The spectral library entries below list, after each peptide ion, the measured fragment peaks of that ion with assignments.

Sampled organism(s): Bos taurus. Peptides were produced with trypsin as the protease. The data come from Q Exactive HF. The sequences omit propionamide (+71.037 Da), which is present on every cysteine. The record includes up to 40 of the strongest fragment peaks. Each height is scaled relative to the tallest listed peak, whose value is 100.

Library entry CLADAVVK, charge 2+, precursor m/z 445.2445
72.045 5
72.081 17 imm V
73.047 13
84.081 4 imm K-NH3
86.097 15 imm L/I
91.058 8
104.017 100
129.102 10 y1-H2O
130.032 9
130.087 5 y1-NH3
136.076 5
143.118 5
147.059 21 a1
147.113 11 y1
149.045 6
155.118 5
167.055 5
175.054 3
183.114 5
189.105 13
212.975 3
243.117 4
246.181 16 y2
258.109 9 int ADA
260.143 56 a2
286.140 4 int DAV
288.138 9 b2
341.018 8
357.177 13 int ADAV
359.028 57
359.174 4 b3
416.289 11 y4
425.202 9
429.091 4
456.248 4
524.271 4
531.312 6 y5
602.351 36 y6
715.432 5 y7
769.444 19
Match probability: 0.99

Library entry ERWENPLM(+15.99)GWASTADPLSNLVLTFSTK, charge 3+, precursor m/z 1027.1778
303.558 42
335.190 23 y3
481.126 18
482.262 19 y4
583.307 35 y5
583.819 20
601.279 36 b4
658.292 30 b10 2+
660.389 21 y12 2+
693.807 36 b11 2+
696.391 51 y6
715.314 69 b5
795.453 32 y7
890.579 17
926.688 18
940.795 14
941.013 17
997.574 20
1022.589 26 y9
1072.486 30 b8
1109.616 36 y10
1129.509 38 b9
1319.757 100 y12
1320.734 83
1386.621 27 b11
1387.657 22
1434.773 46 y13
1505.837 22 y14
1506.814 22
1761.782 31
1831.970 19
2399.012 21
2599.121 19
Match probability: 0.99

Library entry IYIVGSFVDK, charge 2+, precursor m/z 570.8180
84.045 7
84.081 3 imm K-NH3
86.097 100 imm L/I
101.071 5
102.055 6
110.071 6
120.081 14 imm F
129.102 7 y1-H2O
130.086 4 y1-NH3
136.076 27 imm Y
147.113 9 y1
157.134 8
171.149 7
173.129 5
175.119 4
185.129 4
185.165 6
199.180 15
201.123 5
212.976 6
215.139 8
217.137 3
227.102 6
227.174 5
243.134 10
249.160 49 a2
262.139 6 y2
277.154 38 b2
288.203 7
357.248 8
364.219 3
391.195 3 int VGSF
585.367 7
652.334 17 y6
751.399 18 y7
864.483 21 y8
865.471 9
913.505 9
914.496 5
1027.564 3
Match probability: 0.99

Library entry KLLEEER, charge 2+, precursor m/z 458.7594
70.066 14
72.081 15
84.045 7 imm E-H2O
84.081 18 imm K-NH3
86.091 3
86.097 56 imm L/I
102.055 6 imm E
106.065 4
110.071 4
120.080 6
129.102 100
130.086 4
131.118 4
136.075 4
147.112 9
157.134 4
175.119 38 y1
185.164 4
195.838 4
204.133 5
215.138 8
216.137 4
242.151 4
242.186 11 b2
243.134 9
276.154 4
303.564 6
304.162 6 y2
308.167 5
355.268 5 b3
402.216 20
433.207 5 y3
441.212 12
449.747 4 precursor-H2O 2+
562.242 11 y4
674.344 5
675.330 44 y5
688.376 7
793.122 4
881.971 4
Match probability: 0.99

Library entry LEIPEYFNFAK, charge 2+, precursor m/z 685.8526
102.055 3 imm E
120.081 10 imm F
129.102 4 y1-H2O
130.086 2 y1-NH3
136.075 3 imm Y
147.113 5 y1
175.119 5
197.129 3
199.107 6 int PE-CO
215.139 36 a2
218.150 3 y2
227.102 12 int PE
235.107 2
243.134 100 b2
262.118 2 int FN
288.203 3
356.217 4 b3
365.219 3 y3
390.166 6 int PEY
472.324 3
479.261 6 y4
508.248 27 y8 2+
509.238 3
537.232 2 int PEYF
564.790 2 y9 2+
600.380 4
626.332 6 y5
634.250 3
651.277 4 int PEYFN
715.413 5
789.391 15 y6
798.337 5
852.357 2
862.478 3
869.380 3
918.436 9 y7
977.507 3
998.466 3 y8-NH3
1015.486 49 y8
1128.575 5 y9
Match probability: 0.99